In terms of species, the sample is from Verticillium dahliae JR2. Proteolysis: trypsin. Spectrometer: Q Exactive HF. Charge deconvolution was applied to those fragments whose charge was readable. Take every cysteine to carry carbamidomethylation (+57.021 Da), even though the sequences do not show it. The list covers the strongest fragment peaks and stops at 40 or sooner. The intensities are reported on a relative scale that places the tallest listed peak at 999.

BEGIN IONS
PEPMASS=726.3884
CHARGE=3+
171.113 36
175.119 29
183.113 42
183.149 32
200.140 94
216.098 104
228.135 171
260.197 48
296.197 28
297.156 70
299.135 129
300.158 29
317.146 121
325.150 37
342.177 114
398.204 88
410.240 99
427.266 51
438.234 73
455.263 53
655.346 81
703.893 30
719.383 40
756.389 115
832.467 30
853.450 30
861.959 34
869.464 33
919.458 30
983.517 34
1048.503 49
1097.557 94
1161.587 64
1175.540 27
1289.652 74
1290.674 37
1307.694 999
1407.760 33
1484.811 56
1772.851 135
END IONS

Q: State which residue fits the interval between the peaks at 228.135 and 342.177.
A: The step is 114.042; asparagine (N) has residue mass 114.043 and matches it.

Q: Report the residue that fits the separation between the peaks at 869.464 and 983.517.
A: The peaks are 114.053 apart, matching asparagine (N) with residue mass 114.043.

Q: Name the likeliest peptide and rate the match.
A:
- GGLNITNTVPLNNITHEEIK [0.99]

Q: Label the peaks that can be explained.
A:
1307.694: y11
228.135: b3
299.135: int(TNT-H2O)
317.146: int(TNT)
756.389: y6
342.177: b4
216.098: int(TN)
1097.557: y9
200.140: a3
655.346: y5
438.234: b5-NH3
455.263: b5
427.266: a5
260.197: y2
325.150: b4-NH3
1290.674: b13-H2O
171.113: int(GL)
983.517: y8
861.959: y15^2
869.464: y7
703.893: y12^2
853.450: b9-NH3

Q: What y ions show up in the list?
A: y2, y5, y6, y7, y8, y9, y11, y12 and y15.

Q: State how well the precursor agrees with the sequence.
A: We calculate m/z 726.3902, so the error is -2.5 ppm.